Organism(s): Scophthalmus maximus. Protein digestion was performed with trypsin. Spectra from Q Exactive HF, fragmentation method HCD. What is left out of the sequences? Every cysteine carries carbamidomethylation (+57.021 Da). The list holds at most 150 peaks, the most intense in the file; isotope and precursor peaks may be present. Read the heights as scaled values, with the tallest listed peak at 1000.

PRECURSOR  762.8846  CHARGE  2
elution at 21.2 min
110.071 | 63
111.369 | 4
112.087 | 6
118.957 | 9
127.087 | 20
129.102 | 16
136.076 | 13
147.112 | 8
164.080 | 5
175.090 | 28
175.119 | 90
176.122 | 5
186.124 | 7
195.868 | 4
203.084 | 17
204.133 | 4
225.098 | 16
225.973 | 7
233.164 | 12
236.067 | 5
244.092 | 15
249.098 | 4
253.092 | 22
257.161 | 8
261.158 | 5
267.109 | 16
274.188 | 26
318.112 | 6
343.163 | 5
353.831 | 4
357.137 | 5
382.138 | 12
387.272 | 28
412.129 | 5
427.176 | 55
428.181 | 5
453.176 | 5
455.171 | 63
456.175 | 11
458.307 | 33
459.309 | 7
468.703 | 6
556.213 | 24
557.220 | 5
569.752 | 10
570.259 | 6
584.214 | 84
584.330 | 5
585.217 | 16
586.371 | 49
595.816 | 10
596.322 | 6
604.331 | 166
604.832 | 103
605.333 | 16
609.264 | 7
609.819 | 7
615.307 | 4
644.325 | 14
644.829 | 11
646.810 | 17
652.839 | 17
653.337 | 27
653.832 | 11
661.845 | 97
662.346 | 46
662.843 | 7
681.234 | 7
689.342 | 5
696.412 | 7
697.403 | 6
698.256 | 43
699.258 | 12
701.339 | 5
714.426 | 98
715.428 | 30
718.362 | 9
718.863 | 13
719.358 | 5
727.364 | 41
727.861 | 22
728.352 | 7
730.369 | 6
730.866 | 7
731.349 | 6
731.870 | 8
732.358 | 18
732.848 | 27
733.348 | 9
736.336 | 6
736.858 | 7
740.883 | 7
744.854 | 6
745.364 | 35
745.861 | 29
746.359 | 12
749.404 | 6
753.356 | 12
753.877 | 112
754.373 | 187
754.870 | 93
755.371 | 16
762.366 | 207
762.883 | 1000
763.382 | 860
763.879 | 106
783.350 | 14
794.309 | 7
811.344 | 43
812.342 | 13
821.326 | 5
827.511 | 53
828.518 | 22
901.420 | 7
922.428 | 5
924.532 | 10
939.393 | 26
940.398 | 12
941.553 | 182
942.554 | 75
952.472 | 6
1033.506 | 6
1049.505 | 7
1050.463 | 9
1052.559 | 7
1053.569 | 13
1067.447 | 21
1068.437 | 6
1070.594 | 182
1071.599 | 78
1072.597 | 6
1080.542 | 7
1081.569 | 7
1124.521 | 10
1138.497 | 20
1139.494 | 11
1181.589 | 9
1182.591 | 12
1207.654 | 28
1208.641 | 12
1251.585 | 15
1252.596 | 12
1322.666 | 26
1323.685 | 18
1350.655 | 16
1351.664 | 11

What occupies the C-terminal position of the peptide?
Arginine (R)

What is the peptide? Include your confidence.
AMDHENLQQALVR 99%

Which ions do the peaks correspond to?
175.119 [y1], 274.188 [y2], 387.272 [y3], 458.307 [y4], 586.371 [y5], 714.426 [y6], 827.511 [y7], 941.553 [y8], 1070.594 [y9], 1207.654 [y10], 604.331 [y10++], 661.845 [y11++], 727.364 [y12++], 203.084 [b2], 318.112 [b3], 455.171 [b4], 584.214 [b5], 698.256 [b6], 811.344 [b7], 939.393 [b8], 1067.447 [b9], 1138.497 [b10], 569.752 [b10++], 1251.585 [b11], 1350.655 [b12], 257.161 [y2-NH3], 697.403 [y6-NH3], 924.532 [y8-NH3], 1053.569 [y9-NH3], 595.816 [y10-NH3++], 652.839 [y11-H2O++], 653.337 [y11-NH3++], 718.362 [y12-H2O++], 681.234 [b6-NH3], 794.309 [b7-NH3], 175.090 [a2], 427.176 [a4], 783.350 [a7], 753.877 [p-H2O++], 754.373 [p-NH3++], 762.883 [p++], 225.098 [DH-CO internal], 244.092 [EN internal], 249.098 [HE-H2O internal], 253.092 [DH internal], 267.109 [HE internal], 382.138 [DHE internal], 110.071 [immonium H], 112.087 [immonium R-NH3], 176.122 [y1 13C], 428.181 [a4 13C], 456.175 [b4 13C], 459.309 [y4 13C], 570.259 [b10++ 13C], 585.217 [b5 13C], 596.322 [y10-NH3++ 13C], 604.832 [y10++ 13C], 605.333 [y10++ 13C2], 662.346 [y11++ 13C], 662.843 [y11++ 13C2], 699.258 [b6 13C], 715.428 [y6 13C], 718.863 [y12-H2O++ 13C], 719.358 [y12-H2O++ 13C2], 727.861 [y12++ 13C], 754.870 [p-NH3++ 13C], 755.371 [p-NH3++ 13C2], 763.382 [p++ 13C], 763.879 [p++ 13C2], 812.342 [b7 13C], 828.518 [y7 13C], 940.398 [b8 13C], 942.554 [y8 13C], 1071.599 [y9 13C], 1072.597 [y9 13C2], 1139.494 [b10 13C], 1252.596 [b11 13C], 1351.664 [b12 13C]